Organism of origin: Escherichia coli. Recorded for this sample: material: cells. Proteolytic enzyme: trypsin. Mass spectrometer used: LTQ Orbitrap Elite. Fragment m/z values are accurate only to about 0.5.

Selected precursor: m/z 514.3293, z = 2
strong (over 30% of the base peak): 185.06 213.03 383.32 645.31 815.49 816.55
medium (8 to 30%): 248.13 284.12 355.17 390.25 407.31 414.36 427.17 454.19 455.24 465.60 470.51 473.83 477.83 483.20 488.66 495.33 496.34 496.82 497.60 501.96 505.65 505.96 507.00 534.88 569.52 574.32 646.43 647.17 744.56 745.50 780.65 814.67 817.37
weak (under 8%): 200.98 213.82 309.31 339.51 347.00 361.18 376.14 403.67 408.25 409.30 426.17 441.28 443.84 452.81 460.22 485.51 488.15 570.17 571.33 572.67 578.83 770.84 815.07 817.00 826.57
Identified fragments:
744.56  y7
815.49  y8 +A
213.03  b2 +LV
284.12  b3 +A
185.06  a2
745.50  y7 isotope
816.55  y8 isotope
Ranked matches: {"LVADGLLAKK": "fairly confident, 95%"}
Theoretical neutral mass: 1026.6437 Da
Precursor mass error: +0.3 ppm
Intensity explained: 33%
Cleavages seen: 2 of 9
Source protein: Phytase AppA (appA, P07102)
Order taken from the database: L1-V2, D4-K10